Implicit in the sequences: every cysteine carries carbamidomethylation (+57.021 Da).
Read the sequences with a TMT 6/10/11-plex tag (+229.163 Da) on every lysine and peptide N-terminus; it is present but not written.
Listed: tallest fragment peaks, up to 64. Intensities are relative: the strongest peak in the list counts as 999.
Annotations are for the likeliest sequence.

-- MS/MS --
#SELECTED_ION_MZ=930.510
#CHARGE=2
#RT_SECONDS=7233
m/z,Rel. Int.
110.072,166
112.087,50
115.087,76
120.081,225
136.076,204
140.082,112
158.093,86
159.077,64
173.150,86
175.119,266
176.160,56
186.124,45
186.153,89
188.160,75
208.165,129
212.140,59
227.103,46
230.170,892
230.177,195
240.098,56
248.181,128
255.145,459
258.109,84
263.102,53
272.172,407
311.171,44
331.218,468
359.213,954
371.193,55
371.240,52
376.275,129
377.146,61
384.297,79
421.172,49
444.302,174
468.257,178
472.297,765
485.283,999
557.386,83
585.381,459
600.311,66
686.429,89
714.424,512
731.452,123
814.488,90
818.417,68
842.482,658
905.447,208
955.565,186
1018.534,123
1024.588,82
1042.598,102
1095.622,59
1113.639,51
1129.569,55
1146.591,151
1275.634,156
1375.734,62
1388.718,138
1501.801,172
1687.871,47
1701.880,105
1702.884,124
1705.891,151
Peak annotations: R-NH3 immonium (112.087); F immonium (120.081); y1-NH3 (158.093); int SA (159.077); y1 (175.119); intact tag (230.170); int EQ-H2O (240.098); y2-NH3 (255.145); int EQ (258.109); int FD (263.102); y2 (272.172); int NVP (311.171); a1 (331.218); b1 (359.213); int LEQ (371.193); y3 (371.240); int FDN (377.146); int SAFD (421.172); a2 (444.302); y4-NH3 (468.257); b2 (472.297); y4 (485.283); a3 (557.386); b3 (585.381); y5 (600.311); a4 (686.429); b4 (714.424); a5 (814.488); y7 (818.417); b5 (842.482); y8 (905.447); b6 (955.565); y9 (1018.534); b7-H2O (1024.588); b7 (1042.598); b8-H2O (1095.622); b8 (1113.639); y10-NH3 (1129.569); y10 (1146.591); y11 (1275.634); b10 (1375.734); y12 (1388.718); y13 (1501.801)
Candidates, best first: {"ELLEQISAFDNVPR": "99%"}
Chemical formula: C80[13C]4H135N20[15N]O26
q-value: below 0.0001
Order not shown by the fragments: none

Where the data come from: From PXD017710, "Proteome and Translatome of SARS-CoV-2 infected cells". The sample derives from Homo sapiens. Conditions of this sample: run type: fraction series; material: cells; fraction: 4. Digest: trypsin. Instrument = Q Exactive HF; fragmentation = HCD.